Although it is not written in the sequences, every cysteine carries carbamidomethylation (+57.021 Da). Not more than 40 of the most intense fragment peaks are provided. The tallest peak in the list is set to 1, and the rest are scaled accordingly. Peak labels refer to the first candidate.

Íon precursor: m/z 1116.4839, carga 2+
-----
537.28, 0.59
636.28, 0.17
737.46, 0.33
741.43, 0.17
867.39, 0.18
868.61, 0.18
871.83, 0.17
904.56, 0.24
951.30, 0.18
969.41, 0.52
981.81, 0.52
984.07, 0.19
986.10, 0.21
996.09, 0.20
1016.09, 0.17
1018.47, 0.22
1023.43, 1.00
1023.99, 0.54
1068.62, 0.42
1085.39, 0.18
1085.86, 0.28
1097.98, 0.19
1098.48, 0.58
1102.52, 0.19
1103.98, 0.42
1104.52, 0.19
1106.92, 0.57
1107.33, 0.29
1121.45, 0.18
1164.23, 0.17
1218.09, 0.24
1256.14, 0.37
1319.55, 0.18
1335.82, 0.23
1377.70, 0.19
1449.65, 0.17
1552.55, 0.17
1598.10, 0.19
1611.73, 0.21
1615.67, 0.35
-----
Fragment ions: 537.28 is y5, 636.28 is y6 +V, 737.46 is y7 +T, 969.41 is y9 +TM, 1068.62 is y10 +V, 1615.67 is y15, 1164.23 is b10, 1107.33 is parent-H2O^2+
Interpretation: VDECINGCTDVTMTVGGTFR (high, 90%)
Modifications: only the fixed ones | Calculated monoisotopic mass: 2230.9657 Da | Bonds covered: 6 of 19 | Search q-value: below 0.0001 | Protein: Glutathione transferase (AB1Y20_017366, A0AB34JK07) | Residues: 123-142 | Organism: Prymnesium parvum | Order not fixed by the main ion series: V1-I5, N6-D10, T12-M13, G16-R20

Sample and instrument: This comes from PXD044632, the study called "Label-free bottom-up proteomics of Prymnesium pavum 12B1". The sample material stems from Prymnesium parvum. Experimental condition: strain: 12B1; material: lyophilized cell pellet; extract: tryptic peptides (urea/SDS lysate). Digested with trypsin. Measured on Orbitrap Fusion (CID). MS2 resolution: low (0.5 m/z tolerance).